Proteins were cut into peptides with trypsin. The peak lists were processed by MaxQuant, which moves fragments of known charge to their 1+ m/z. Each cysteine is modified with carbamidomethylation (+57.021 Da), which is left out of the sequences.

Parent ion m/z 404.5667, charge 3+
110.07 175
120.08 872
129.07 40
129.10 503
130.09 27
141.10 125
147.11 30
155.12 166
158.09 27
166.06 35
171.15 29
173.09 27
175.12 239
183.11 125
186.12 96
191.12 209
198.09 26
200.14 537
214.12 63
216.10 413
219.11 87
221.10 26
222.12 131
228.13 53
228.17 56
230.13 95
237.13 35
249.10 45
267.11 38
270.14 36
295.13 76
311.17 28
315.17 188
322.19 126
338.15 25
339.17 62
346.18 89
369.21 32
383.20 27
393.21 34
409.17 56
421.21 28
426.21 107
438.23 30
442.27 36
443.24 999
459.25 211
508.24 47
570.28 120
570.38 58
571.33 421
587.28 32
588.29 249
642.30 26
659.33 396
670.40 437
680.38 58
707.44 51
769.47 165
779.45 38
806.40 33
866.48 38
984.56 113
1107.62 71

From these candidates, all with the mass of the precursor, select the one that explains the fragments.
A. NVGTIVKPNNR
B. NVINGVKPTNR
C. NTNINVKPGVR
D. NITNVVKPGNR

Option D: NITNVVKPGNR.

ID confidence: very high, 99%
Fragment assignments:
y4+ 443.24
a2+ 200.14
y6+ 670.40
y5+ 571.33
y1+ 175.12
TNV internal 315.17
y4++ 222.12
y9+ 984.56
y4-NH3+ 426.21
y3+ 346.18
b2+ 228.13
y8-NH3+ 866.48
b3-H2O+ 311.17
y1-NH3+ 158.09